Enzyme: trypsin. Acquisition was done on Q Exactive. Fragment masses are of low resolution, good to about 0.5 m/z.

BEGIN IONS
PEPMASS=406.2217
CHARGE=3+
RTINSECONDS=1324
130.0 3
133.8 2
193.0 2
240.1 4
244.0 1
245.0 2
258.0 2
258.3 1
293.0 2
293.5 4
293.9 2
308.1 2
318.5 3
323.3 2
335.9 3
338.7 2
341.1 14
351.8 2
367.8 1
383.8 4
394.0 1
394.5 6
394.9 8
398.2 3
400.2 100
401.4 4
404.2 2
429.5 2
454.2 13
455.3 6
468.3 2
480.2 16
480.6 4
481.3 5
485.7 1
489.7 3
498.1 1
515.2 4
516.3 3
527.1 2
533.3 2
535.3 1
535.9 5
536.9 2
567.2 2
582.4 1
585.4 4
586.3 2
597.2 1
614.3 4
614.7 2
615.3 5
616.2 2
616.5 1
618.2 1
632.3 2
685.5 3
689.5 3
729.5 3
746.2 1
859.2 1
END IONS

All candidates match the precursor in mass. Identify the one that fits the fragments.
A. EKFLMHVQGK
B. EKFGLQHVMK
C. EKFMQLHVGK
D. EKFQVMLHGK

D
Looking at matched b and y ions, we get 5 for A, 5 for B, 5 for C and 10 for D.

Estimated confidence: 99%
Identified fragments: b2-H2O at 240.1, b2 at 258.0, y3 at 341.1, parent-H2O(3+) at 400.2, y4 at 454.2, y4 13C at 455.3, y8(2+) at 480.2, b4-H2O at 515.2, y5 at 585.4, y5 13C at 586.3, b5-H2O at 614.3